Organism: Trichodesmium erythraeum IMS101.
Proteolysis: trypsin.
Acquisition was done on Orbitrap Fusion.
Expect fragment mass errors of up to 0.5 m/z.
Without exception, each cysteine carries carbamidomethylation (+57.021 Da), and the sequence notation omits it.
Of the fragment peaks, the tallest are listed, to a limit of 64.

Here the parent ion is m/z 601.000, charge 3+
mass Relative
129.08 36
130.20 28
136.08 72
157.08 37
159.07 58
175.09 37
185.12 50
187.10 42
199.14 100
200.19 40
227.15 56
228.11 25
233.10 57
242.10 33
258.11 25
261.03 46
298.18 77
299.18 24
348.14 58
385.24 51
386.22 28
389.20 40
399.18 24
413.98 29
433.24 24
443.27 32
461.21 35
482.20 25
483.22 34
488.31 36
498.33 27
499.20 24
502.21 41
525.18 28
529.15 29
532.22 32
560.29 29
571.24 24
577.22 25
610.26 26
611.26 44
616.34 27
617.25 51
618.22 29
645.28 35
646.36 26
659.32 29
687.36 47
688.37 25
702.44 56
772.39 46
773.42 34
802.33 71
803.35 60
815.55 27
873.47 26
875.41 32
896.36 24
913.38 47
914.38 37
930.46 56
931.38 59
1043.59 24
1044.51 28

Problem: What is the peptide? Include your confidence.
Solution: IIAISPYIQDANINQK
Confidence: 99%

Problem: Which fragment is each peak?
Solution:
m/z 389.20: y3 +NQK
m/z 502.21: y4 +I
m/z 616.34: y5 +N
m/z 687.36: y6 +A
m/z 802.33: y7 +D
m/z 930.46: y8 +Q
m/z 1043.59: y9 +I
m/z 227.15: b2 +II
m/z 298.18: b3 +A
m/z 498.33: b5 +IS
m/z 129.08: y1-18
m/z 258.11: y2-17
m/z 199.14: a2
m/z 136.08: imm(Y)
m/z 688.37: y6 iso1

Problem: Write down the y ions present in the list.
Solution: y3, y4, y5, y6, y7, y8 and y9.

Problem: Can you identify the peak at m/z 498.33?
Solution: Assignment for m/z 498.33: b5, i.e. the first 5 residues (IIAIS), charge 1+.